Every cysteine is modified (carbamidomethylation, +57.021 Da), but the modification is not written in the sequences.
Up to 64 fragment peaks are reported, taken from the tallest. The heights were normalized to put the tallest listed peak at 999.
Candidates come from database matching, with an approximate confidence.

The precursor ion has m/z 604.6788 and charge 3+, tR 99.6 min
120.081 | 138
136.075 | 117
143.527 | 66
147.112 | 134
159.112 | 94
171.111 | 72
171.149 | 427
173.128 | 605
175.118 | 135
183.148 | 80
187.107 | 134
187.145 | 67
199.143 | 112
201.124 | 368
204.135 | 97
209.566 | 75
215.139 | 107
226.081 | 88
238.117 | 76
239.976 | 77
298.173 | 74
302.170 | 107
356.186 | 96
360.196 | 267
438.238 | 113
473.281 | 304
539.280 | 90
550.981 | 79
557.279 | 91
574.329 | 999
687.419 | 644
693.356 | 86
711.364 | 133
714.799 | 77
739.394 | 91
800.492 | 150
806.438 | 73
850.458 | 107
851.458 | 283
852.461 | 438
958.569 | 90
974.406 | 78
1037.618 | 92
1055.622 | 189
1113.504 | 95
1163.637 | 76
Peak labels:
- 175.118: y1+
- 360.196: y3+
- 473.281: y4+
- 574.329: y5+
- 687.419: y6+
- 800.492: y7+
- 958.569: y9+
- 1055.622: y10+
- 201.124: b2+
- 302.170: b3+
- 1037.618: y10-H2O+
- 739.394: b8-H2O+
- 173.128: a2+
- 187.145: internal-IT-CO
- 215.139: internal-IT
- 298.173: internal-PLS
Ranked matches: {"SITPLSGTPGTLITIQGR": "firm"}
Mods: none
Elemental formula: C79H138N22O26
Calculated monoisotopic mass: 1811.0153 Da
Matched intensity: 54%
Backbone bonds with an ion: 10 of 17
Source protein: Fibrocystin-L (PKHD1L1, Q86WI1)
Location: 150-167
Measured neutral mass: 1811.015 Da

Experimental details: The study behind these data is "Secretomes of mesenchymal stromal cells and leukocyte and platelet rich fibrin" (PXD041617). Derived from Homo sapiens. The sample: material: L-PRF conditioned medium; extract: conditioned medium, 3 kDa ultrafiltration. Protease used: trypsin. The measurements used LTQ Orbitrap Elite as the mass spectrometer and HCD for fragmentation.